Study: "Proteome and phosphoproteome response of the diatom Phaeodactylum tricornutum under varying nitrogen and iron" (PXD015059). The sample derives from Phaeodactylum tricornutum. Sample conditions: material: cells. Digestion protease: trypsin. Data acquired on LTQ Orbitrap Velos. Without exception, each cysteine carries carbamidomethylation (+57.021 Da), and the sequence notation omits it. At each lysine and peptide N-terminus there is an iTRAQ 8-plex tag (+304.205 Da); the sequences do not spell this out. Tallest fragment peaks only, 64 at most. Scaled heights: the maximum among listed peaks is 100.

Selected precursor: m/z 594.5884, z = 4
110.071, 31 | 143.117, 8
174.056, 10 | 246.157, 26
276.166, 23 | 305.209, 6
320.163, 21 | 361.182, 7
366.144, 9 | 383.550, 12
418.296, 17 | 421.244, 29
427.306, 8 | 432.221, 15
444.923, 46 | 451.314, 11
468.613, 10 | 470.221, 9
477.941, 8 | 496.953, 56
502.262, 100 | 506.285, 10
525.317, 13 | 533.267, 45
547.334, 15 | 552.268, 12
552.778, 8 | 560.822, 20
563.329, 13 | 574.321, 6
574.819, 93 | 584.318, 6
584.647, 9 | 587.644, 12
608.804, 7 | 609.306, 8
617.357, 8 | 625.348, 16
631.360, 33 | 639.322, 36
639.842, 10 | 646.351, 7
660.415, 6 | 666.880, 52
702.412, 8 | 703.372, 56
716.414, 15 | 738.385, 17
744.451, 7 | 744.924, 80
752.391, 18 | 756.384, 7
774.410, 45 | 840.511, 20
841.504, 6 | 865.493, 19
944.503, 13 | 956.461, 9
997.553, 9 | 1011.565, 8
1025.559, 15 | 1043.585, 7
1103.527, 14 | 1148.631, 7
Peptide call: LLHIDDHIAVGIAGLTADAR
Conf.: very high
Mods: only the fixed ones
Molecular formula: C98[13C]7H175N30[15N]O31
Calculated monoisotopic mass: 2374.3275 Da
Intensity explained: 59%
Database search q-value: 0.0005
Source protein: Uncharacterized protein (PTTT1_LOCUS10395, A0A8J9S234)
Neutral mass: 2374.324 Da
Peak identities:
- H immonium, 110.07
- y2, 246.16
- tag ion, 305.21
- y3, 361.18
- b7+++, 383.55
- b1, 418.30
- b8+++, 421.24
- y4, 432.22
- b9+++, 444.92
- b10+++, 477.94
- b11+++, 496.95
- b6++, 506.29
- y5, 533.27
- b7++, 574.82
- b8++, 631.36
- y6, 646.35
- b9++, 666.88
- y7, 703.37
- b10++, 716.41
- b11++, 744.92
- y8, 774.41
- b14++, 865.49
- y10, 944.50
- b6, 1011.57
- y11-H2O, 1025.56
- y11, 1043.59
- b7, 1148.63